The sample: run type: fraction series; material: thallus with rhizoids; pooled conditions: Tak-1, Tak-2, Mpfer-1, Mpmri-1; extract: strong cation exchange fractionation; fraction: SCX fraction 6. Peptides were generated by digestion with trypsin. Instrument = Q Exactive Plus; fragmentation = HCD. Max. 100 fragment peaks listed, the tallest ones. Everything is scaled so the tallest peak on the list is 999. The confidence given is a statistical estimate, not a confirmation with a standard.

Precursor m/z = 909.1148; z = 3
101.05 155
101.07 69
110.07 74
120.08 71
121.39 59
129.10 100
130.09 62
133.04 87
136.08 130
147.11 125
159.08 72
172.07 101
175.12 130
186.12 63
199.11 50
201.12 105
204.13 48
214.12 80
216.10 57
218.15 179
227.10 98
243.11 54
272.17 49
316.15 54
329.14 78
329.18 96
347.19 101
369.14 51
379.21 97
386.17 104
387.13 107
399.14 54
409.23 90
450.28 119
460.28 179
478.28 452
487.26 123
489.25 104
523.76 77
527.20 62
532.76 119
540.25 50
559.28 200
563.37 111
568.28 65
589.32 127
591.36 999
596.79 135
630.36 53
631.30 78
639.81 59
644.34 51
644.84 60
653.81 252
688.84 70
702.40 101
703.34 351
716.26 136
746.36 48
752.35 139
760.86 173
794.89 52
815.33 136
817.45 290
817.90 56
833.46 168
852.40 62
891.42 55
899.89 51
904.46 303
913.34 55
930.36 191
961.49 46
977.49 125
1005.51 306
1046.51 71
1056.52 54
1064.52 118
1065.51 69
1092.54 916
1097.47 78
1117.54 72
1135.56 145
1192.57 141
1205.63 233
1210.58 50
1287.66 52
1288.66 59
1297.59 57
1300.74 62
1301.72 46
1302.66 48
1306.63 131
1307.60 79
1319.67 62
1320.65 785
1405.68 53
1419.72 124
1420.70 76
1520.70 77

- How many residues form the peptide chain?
  Peptide length = 26 residues.

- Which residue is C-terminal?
  Lysine, K.

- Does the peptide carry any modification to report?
  Yes, the following: carbamidomethylation on C9.

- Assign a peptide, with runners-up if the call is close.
  - LGAHVLPEC[+57.0215]SAGNVDISTSDLELEAK | firm

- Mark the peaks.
  147.11 [y1], 218.15 [y2], 347.19 [y3], 460.28 [y4], 589.32 [y5], 702.40 [y6], 904.46 [y8], 1005.51 [y9], 1092.54 [y10], 1205.63 [y11], 1320.65 [y12], 1419.72 [y13], 379.21 [b4], 478.28 [b5], 591.36 [b6], 817.45 [b8], 409.23 [b8++], 977.49 [b9], 489.25 [b9++], 1064.52 [b10], 532.76 [b10++], 1135.56 [b11], 568.28 [b11++], 1192.57 [b12], 596.79 [b12++], 1306.63 [b13], 653.81 [b13++], 1405.68 [b14], 703.34 [b14++], 1520.70 [b15], 760.86 [b15++], 129.10 [y1-H2O], 130.09 [y1-NH3], 201.12 [y2-NH3], 329.18 [y3-H2O], 1046.51 [b10-H2O], 523.76 [b10-H2O++], 1117.54 [b11-H2O], 559.28 [b11-H2O++], 752.35 [b15-NH3++], 852.40 [b17-NH3++], 450.28 [a5], 563.37 [a6], 159.08 [internal SA], 172.07 [internal GN], 186.12 [internal NV-CO], 199.11 [internal PE-CO], 214.12 [internal NV], 216.10 [internal SAG], 227.10 [internal PE], 243.11 [internal AGN], 316.15 [internal DIS], 329.14 [internal NVD], 386.17 [internal GNVD], 387.13 [internal PEC[+57.0215]], 110.07 [immonium H], 133.04 [immonium C(cam)]

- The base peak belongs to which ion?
  m/z 591.36 is due to b6, that is, the first 6 residues (LGAHVL), charge 1+.

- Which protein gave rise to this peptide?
  Uncharacterized protein (AXG93_2381s1380, A0A176VQ56), residues 4179 to 4204.

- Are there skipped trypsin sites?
  No missed sites.